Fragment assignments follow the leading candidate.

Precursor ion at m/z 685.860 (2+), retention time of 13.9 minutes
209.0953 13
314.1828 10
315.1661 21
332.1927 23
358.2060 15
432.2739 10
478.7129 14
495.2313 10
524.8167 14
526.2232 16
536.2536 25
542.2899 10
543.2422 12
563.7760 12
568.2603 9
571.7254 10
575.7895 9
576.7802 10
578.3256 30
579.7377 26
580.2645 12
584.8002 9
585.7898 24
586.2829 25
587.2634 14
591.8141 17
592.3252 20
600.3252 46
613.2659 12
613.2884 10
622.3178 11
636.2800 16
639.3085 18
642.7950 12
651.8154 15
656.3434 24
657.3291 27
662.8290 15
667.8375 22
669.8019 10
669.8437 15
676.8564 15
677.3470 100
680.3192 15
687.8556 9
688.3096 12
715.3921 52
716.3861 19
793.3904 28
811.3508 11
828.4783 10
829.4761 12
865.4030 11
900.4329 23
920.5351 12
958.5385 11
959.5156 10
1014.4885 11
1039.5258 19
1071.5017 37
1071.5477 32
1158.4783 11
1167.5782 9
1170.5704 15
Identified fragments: [(332.1927, "y3 +QGK"), (578.3256, "y5 +FV"), (715.3921, "y6 +H"), (828.4783, "y7 +I"), (1071.5477, "y9 +NE"), (600.3252, "y10 2+ +K"), (543.2422, "b5"), (656.3434, "b6 +I"), (793.3904, "b7 +H"), (1039.5258, "b9 +FV"), (1167.5782, "b10 +Q"), (314.1828, "y3-H2O"), (315.1661, "y3-NH3"), (591.8141, "y10-NH3 2+"), (526.2232, "b5-NH3"), (639.3085, "b6-NH3"), (575.7895, "b10-NH3 2+"), (676.8564, "p-H2O 2+"), (677.3470, "p-NH3 2+")]
Sequence: GNKNEIHFVQGK (near certain, 99%)
Calculated monoisotopic mass: 1369.7102 Da | Share of listed intensity explained: 42% | Neutral mass: 1369.705 Da | Order not shown by the fragments: G1-N2, N4-E5, F8-V9, G11-K12

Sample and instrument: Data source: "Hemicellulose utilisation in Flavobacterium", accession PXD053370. The sample material stems from Flavobacterium sp. F52. Sample conditions: strain: DSM2064 (UW101); material: whole cells; medium: minimal A medium with xyloglucan. Digestion enzyme: trypsin. MS used: Orbitrap Fusion.